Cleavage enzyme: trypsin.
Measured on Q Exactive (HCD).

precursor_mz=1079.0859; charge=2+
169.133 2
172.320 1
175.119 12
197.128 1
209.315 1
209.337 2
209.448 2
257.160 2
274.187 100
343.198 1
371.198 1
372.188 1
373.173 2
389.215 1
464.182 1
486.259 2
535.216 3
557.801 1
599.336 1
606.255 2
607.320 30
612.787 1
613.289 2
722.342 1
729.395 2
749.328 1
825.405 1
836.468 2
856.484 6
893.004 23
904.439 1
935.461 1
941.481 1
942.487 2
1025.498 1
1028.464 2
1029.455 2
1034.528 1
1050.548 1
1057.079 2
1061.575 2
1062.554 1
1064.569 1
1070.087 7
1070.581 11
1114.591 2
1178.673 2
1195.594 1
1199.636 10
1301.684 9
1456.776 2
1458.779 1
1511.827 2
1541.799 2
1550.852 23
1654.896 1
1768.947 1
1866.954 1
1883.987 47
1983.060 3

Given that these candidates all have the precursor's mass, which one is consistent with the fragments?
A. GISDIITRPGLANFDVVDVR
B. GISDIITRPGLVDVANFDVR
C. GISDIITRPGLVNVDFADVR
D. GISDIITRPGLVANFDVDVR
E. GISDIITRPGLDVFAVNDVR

C
Count of matched b and y ions: 17 for A, 18 for B, 20 for C, 18 for D and 18 for E.

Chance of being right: 0.99
Ion assignments: 175.119 y1, 257.160 y2-NH3, 274.187 y2, 371.198 y3-H2O, 372.188 y3-NH3, 373.173 b4, 389.215 y3, 486.259 b5, 599.336 b6, 607.320 y5, 722.342 y6, 729.395 y13(2+), 836.468 y15(2+), 856.484 b8, 893.004 y16(2+), 935.461 y8, 942.487 b18(2+), 1034.528 y9, 1070.087 prec-H2O(2+), 1070.581 prec-NH3(2+), 1301.684 y12, 1541.799 y14-NH3, 1550.852 b15, 1654.896 y15-NH3, 1768.947 b17, 1866.954 b18-NH3, 1883.987 b18, 1983.060 b19